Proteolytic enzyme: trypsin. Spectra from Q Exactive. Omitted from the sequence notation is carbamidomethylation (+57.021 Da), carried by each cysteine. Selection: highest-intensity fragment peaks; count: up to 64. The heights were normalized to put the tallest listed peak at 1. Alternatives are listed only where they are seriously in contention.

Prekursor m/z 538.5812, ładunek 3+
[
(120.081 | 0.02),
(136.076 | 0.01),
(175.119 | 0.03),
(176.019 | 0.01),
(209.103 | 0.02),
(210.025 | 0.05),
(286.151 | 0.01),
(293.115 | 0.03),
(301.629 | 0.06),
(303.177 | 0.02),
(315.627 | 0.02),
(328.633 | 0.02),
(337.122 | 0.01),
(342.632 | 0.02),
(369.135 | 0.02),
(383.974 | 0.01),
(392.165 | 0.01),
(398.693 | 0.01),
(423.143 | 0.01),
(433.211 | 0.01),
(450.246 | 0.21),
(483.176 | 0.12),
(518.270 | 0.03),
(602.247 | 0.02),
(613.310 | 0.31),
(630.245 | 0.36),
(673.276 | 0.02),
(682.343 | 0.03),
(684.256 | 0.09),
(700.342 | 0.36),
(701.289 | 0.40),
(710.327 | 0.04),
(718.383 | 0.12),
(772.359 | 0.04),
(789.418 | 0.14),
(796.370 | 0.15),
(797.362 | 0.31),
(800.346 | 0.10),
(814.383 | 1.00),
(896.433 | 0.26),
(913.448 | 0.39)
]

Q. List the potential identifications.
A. AHCNFAVNSYFQR (prob. 99%)

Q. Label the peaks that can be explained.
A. 120.081 [immonium F], 136.076 [immonium Y], 175.119 [y1], 209.103 [b2], 286.151 [y2-NH3], 303.177 [y2], 315.627 [b5²⁺], 342.632 [b6-NH3²⁺], 369.135 [b3], 392.165 [b7-NH3²⁺], 398.693 [y6-H2O²⁺], 450.246 [y3], 483.176 [b4], 602.247 [a5], 613.310 [y4], 630.245 [b5], 684.256 [b6-NH3], 700.342 [y5], 701.289 [b6], 772.359 [a7], 796.370 [y6-H2O], 797.362 [y6-NH3], 800.346 [b7], 814.383 [y6], 896.433 [y7-NH3], 913.448 [y7]

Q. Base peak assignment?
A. The peak at m/z 814.383 is assigned to y6, which represents the last 6 residues (NSYFQR), charge 1+.

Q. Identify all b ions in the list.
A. b2, b3, b4, b5, b6 and b7.

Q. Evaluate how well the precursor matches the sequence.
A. By calculation the m/z is 538.5808, which means an error of +0.8 ppm.